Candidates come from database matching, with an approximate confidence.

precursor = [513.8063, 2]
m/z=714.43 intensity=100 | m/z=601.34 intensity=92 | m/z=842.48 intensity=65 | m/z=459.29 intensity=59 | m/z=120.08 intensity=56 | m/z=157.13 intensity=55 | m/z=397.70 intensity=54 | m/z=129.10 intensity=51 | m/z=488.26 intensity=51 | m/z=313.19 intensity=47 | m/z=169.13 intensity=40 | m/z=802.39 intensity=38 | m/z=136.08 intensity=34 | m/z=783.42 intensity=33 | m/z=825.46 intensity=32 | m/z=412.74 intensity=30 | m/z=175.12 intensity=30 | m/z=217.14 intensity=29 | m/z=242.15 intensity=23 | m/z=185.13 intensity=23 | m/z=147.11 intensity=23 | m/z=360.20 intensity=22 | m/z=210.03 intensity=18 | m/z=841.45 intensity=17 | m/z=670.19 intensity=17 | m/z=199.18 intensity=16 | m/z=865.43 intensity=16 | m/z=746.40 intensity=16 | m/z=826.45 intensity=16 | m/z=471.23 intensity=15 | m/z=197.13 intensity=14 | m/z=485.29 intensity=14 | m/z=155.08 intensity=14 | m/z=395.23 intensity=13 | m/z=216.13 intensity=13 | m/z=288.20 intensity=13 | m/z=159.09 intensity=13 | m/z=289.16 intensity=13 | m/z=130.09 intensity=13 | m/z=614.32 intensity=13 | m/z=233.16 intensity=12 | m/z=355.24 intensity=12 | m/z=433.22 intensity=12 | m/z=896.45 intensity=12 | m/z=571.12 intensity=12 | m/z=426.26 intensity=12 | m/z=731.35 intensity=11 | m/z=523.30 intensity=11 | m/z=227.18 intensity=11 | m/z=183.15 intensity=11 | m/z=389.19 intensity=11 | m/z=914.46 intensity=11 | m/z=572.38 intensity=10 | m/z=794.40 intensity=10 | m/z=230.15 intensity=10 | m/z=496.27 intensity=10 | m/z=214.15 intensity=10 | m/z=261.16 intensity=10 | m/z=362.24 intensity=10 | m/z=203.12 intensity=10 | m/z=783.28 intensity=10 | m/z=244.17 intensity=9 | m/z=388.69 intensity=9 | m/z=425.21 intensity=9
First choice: ALQLLQANR - 99%
Explained intensity: 36%
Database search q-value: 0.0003
Protein match: Synaptic vesicle membrane protein VAT-1 homolog (VAT1, Q99536)
Residues: 313-321
Cleavage: one end was not made by the enzyme
Stretches of unproven order: A1-L2
Fragment ions: 157.13 (a2); 175.12 (y1); 185.13 (b2); 289.16 (y2); 313.19 (b3); 360.20 (y3); 471.23 (y4-NH3); 488.26 (y4); 601.34 (y5); 714.43 (y6); 825.46 (y7-NH3); 842.48 (y7)

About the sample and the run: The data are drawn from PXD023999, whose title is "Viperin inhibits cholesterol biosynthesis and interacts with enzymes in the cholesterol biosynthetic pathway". The sample material stems from Homo sapiens. The study asks how the antiviral protein viperin affects cholesterol biosynthesis and which proteins it binds. FLAG-tagged viperin or empty vector was expressed in HEK293T cells, and anti-FLAG immunoprecipitates were analysed by label-free proteomics in triplicate to define the viperin interactome. Experimental condition: strain: HEK293T; material: cells; genotype: 3x-FLAG-viperin overexpression; treatment: anti-FLAG pull-down; extract: anti-FLAG immunoprecipitation. Cleaved with trypsin. How were the spectra acquired? On Orbitrap Fusion, using HCD.